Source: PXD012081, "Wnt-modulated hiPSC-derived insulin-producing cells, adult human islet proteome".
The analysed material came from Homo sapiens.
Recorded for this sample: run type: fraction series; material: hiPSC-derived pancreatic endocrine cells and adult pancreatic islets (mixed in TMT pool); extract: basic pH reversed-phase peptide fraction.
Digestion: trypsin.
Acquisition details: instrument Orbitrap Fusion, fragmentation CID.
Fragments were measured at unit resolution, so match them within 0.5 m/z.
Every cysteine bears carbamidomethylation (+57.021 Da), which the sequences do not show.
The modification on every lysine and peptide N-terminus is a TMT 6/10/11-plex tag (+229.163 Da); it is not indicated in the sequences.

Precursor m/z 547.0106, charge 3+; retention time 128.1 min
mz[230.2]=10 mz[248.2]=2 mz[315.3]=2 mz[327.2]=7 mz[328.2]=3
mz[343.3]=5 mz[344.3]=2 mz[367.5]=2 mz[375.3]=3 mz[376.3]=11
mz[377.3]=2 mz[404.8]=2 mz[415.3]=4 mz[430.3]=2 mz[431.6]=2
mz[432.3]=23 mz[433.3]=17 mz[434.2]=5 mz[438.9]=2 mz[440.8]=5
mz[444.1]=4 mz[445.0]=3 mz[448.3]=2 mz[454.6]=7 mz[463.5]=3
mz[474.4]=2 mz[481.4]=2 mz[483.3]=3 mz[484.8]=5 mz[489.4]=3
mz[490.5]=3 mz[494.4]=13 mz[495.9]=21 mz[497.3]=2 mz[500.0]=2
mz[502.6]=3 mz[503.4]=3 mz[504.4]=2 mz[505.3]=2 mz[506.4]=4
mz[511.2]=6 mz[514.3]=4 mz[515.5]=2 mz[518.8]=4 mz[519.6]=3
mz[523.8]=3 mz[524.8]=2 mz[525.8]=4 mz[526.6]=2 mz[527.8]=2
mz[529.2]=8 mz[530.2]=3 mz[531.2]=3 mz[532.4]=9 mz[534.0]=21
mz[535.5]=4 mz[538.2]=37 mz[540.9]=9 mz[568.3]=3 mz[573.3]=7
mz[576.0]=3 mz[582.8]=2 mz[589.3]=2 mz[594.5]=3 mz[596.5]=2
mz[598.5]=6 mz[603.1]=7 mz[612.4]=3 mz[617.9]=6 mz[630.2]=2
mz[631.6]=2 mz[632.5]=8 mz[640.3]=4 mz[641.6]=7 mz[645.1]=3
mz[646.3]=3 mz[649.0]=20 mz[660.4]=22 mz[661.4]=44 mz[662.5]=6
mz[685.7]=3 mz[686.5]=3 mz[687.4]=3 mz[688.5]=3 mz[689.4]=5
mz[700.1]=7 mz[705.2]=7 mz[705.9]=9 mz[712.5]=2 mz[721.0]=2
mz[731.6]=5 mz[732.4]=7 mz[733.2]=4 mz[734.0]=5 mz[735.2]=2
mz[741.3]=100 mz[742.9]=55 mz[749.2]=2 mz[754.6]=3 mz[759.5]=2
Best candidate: LTEWFKK
Chance of being right: 95%
Not ruled out: none in contention
PTMs: only the fixed ones; Formula: C71[13C]12H130N13[15N]3O17; Monoisotopic mass: 1638.0113 Da; Precursor error: -0.8 ppm; Explained intensity: 11%; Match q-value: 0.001; Protein's organism: Homo sapiens; Neutral mass: 1638.010 Da
Fragment assignments:
ion	m/z
y4(2+)	534.0
y6(2+)	649.0
y1	376.3
b6(2+)	632.5
b3	573.3
b1	343.3
y1 isotope	377.3
b4	759.5